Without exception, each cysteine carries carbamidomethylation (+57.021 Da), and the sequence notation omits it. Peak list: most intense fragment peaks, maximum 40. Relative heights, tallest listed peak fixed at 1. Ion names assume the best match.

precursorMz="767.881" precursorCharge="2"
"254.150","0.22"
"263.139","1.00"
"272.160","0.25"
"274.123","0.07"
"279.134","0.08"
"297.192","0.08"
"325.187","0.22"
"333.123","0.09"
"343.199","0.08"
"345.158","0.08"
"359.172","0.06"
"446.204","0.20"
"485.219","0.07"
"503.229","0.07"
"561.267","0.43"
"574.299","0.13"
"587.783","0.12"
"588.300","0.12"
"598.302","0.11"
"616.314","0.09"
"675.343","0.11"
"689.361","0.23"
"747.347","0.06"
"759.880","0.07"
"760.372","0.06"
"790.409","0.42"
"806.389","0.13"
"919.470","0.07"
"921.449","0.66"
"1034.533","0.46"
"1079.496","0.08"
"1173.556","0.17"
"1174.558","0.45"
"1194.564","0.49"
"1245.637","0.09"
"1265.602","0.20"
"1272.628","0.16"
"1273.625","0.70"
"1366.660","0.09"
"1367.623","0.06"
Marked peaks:
y2	263.139
y11	1265.602
b11	1173.556
b12	1272.628
y12	1366.660
Potential peptides:
1) APTPRPPPEDDVPF, 90%
Modifications: none
Theoretical neutral mass: 1533.7464 Da
Intensity explained: 19%
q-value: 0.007
Organism: Myxococcus xanthus
Residues the ladder does not order: A1-P2, P4-D11, P13-F14

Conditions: The sample was sourced from Myxococcus xanthus DK 1622. Conditions of this sample: strain: DK1622 background; material: cells. Protease: trypsin. Instrument used: Orbitrap Exploris 480. Fragmentation used: HCD.